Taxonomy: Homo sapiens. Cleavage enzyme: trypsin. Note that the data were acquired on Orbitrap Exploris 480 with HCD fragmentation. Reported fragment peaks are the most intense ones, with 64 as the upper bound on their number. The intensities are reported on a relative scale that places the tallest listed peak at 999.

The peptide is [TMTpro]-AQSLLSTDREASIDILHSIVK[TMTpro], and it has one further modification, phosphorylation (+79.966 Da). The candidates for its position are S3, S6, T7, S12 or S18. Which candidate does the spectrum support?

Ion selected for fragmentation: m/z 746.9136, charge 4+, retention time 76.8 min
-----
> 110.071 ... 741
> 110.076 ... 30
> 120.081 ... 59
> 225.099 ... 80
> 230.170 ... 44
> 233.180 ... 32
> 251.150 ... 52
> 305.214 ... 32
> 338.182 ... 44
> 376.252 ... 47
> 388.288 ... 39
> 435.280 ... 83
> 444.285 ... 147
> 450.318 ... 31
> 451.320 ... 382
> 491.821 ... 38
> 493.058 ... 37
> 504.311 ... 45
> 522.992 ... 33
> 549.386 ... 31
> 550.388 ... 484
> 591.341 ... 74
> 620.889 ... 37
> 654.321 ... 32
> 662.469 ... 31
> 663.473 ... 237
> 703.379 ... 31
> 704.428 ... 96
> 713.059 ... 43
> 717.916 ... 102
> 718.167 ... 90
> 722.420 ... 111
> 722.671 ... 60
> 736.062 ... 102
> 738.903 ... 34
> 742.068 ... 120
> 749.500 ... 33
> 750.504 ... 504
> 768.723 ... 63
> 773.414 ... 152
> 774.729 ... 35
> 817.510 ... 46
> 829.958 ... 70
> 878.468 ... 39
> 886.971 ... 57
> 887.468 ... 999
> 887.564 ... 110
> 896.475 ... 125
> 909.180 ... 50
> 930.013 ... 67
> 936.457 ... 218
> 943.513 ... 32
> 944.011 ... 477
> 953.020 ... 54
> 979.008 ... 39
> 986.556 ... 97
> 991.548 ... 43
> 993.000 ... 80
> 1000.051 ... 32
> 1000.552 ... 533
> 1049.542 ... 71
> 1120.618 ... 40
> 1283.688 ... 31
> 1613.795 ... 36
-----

Site assignment: S12 ([TMTpro]-AQSLLSTDREAS[Phospho]IDILHSIVK[TMTpro]). The ion evidence from b10^2+ at 703.379, b11^2+ at 738.903 and b8 at 1120.618 matches a modified S12 and not a modification on T7. Evidence: b10^2+ at 703.379, b11^2+ at 738.903 and b8 at 1120.618. Fits S12. Does not fit S6. The observation of y5^2+ at 444.285, y4 at 750.504 and b14^2+ at 936.457 is consistent with S12 and inconsistent with S18.

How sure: 0.99
Fragment annotation: y1 (451.320); y2 (550.388); y3 (663.473); y4 (750.504); y5 (887.564); y5^2+ (444.285); b1 (376.252); b2 (504.311); b3 (591.341); b4 (704.428); b5 (817.510); b8 (1120.618); b10^2+ (703.379); b11^2+ (738.903); b14^2+ (936.457); b15^2+ (993.000); b16^2+ (1049.542); b18^3+ (774.729); y5-H2O^2+ (435.280); y6-H2O^2+ (491.821); b12-H3PO4^2+ (773.414); b13-H3PO4^2+ (829.958); b14-H3PO4^2+ (887.468); b15-H3PO4^2+ (944.011); b16-H3PO4^2+ (1000.552); precursor-H3PO4^4+ (722.420); int. HS (225.099); int. LH (251.150); int. LHS (338.182); imm(H) (110.071); intact tag (305.214); precursor-H3PO4^4+ isotope (722.671)